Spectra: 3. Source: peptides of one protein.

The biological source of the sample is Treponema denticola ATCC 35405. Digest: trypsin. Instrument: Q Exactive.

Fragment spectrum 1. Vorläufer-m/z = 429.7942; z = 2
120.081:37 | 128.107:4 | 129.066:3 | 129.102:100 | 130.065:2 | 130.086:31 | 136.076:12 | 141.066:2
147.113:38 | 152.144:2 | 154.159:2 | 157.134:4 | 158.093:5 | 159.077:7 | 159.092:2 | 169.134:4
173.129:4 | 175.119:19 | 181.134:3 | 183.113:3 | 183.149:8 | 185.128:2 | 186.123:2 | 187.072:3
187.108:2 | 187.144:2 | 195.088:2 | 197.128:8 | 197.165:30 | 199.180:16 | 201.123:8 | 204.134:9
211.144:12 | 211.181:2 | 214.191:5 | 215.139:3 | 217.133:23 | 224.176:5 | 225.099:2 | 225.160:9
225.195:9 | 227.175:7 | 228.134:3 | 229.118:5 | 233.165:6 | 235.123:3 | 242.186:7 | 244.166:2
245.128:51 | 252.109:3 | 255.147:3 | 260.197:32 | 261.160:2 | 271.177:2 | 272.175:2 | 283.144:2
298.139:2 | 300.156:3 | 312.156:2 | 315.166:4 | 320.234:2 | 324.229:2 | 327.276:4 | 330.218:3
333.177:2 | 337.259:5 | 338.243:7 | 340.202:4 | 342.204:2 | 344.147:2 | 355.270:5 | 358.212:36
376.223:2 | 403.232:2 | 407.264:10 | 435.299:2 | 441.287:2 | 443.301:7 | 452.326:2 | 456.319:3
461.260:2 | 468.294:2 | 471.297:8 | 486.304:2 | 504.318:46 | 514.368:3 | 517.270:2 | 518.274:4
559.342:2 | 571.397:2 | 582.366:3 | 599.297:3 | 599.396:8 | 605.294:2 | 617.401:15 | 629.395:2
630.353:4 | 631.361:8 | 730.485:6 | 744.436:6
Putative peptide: KILPFLK
Posterior probability: 0.99
Not ruled out: none
Annotation: 147.113 = y1, 260.197 = y2, 407.264 = y3, 504.318 = y4, 617.401 = y5, 730.485 = y6, 242.186 = b2, 355.270 = b3, 452.326 = b4, 599.396 = b5, 129.102 = y1-H2O, 130.086 = y1-NH3, 486.304 = y4-H2O, 224.176 = b2-H2O, 225.160 = b2-NH3, 337.259 = b3-H2O, 338.243 = b3-NH3, 435.299 = b4-NH3, 582.366 = b5-NH3, 214.191 = a2, 327.276 = a3, 571.397 = a5, 324.229 = int(ILP), 358.212 = int(LPF), 471.297 = int(ILPF), 120.081 = F immonium

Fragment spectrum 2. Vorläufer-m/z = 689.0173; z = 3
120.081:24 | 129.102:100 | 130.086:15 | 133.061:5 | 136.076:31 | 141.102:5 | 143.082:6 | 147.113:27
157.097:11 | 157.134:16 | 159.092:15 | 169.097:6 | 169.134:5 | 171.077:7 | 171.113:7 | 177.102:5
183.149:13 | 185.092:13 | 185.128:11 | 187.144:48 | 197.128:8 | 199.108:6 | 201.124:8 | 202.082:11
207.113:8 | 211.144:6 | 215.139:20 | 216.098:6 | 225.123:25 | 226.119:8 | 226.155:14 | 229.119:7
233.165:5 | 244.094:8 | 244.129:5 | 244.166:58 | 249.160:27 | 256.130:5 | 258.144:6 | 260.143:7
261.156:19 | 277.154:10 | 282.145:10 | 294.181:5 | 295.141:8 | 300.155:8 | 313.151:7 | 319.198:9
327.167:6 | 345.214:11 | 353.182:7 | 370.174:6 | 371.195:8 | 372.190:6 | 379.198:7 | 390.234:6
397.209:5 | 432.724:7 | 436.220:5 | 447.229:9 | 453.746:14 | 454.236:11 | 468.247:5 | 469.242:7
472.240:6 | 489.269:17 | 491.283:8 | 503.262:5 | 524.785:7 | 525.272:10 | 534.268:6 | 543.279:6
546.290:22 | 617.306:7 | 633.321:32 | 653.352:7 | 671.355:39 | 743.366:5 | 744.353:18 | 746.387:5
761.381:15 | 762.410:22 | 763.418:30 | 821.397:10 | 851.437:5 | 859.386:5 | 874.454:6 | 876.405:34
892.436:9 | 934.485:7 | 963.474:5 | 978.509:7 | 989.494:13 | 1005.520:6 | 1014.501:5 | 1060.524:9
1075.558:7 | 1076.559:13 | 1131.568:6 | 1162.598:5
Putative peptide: MKNDKGFIAALDQSGGSTPK
Posterior probability: 0.99
Not ruled out: none
Annotation: 147.113 = y1, 244.166 = y2, 345.214 = y3, 489.269 = y5, 546.290 = y6, 633.321 = y7, 761.381 = y8, 876.405 = y9, 989.494 = y10, 1060.524 = y11, 1131.568 = y12, 260.143 = b2, 617.306 = b5, 821.397 = b7, 934.485 = b8, 1005.520 = b9, 503.262 = b9^2, 1076.559 = b10, 129.102 = y1-H2O, 130.086 = y1-NH3, 226.155 = y2-H2O, 472.240 = y5-NH3, 743.366 = y8-H2O, 744.353 = y8-NH3, 372.190 = y8-H2O^2, 859.386 = y9-NH3, 300.155 = b5-H2O^2, 202.082 = int(SGG), 371.195 = int(AALD), 120.081 = F immonium

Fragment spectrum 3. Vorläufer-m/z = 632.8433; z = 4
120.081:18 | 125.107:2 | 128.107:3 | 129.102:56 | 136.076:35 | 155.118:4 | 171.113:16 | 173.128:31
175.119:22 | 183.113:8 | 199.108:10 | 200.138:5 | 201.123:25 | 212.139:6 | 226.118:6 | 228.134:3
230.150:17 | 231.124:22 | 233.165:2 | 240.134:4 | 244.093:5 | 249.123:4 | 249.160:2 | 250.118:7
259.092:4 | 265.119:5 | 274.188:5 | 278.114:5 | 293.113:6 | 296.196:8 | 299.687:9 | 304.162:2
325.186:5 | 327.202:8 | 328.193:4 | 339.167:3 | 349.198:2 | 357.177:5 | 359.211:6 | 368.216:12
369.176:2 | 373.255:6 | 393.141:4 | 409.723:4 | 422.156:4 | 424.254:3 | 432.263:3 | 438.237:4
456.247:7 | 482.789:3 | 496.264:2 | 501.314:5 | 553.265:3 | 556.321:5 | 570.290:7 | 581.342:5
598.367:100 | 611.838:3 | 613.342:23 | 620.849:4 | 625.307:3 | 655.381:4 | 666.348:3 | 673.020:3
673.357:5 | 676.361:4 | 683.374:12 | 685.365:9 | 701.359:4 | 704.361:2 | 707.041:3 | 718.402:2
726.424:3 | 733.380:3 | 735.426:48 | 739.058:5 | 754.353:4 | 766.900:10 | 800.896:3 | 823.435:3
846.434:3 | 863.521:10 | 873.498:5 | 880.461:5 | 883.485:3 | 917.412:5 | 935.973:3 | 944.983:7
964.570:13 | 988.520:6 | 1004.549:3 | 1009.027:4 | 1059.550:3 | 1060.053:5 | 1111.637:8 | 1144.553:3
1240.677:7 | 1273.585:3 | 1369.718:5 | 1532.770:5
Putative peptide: LSIPTKENLYEEFTKHPQVVR
Posterior probability: 0.99
Not ruled out: none
Annotation: 175.119 = y1, 274.188 = y2, 373.255 = y3, 501.314 = y4, 598.367 = y5, 299.687 = y5^2, 735.426 = y6, 368.216 = y6^2, 863.521 = y7, 432.263 = y7^2, 964.570 = y8, 482.789 = y8^2, 1111.637 = y9, 556.321 = y9^2, 1240.677 = y10, 620.849 = y10^2, 1369.718 = y11, 685.365 = y11^2, 1532.770 = y12, 766.900 = y12^2, 823.435 = y13^2, 880.461 = y14^2, 944.983 = y15^2, 1009.027 = y16^2, 673.020 = y16^3, 1059.550 = y17^2, 739.058 = y18^3, 201.123 = b2, 883.485 = b8, 581.342 = y5-NH3, 718.402 = y6-NH3, 611.838 = y10-H2O^2, 676.361 = y11-H2O^2, 935.973 = y15-H2O^2, 183.113 = b2-H2O, 296.196 = b3-H2O, 173.128 = a2, 171.113 = int(PT-CO), 199.108 = int(PT), 200.138 = int(NL-CO), 212.139 = int(TK-H2O), 226.118 = int(PQ), 228.134 = int(NL), 230.150 = int(TK), 244.093 = int(EN), 249.123 = int(FT), 259.092 = int(EE), 265.119 = int(YE-CO), 293.113 = int(YE), 325.186 = int(PQV), 327.202 = int(PTK), 339.167 = int(ENL-H2O), 357.177 = int(ENL), 422.156 = int(YEE), 424.254 = int(PQVV), 456.247 = int(PTKE), 570.290 = int(PTKEN), 683.374 = int(PTKENL), 120.081 = F immonium, 136.076 = Y immonium, 673.357 = y16^3 isotope, 1060.053 = y17^2 isotope

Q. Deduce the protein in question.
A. Fructose-bisphosphate aldolase class 1 (fda, Q73QV3).

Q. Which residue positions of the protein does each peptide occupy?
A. MKNDKGFIAALDQSGGSTPK (9-28), KILPFLK (96-102), LSIPTKENLYEEFTKHPQVVR (214-234).

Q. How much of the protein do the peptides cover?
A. Covered: 48 of 295 residues = 16%.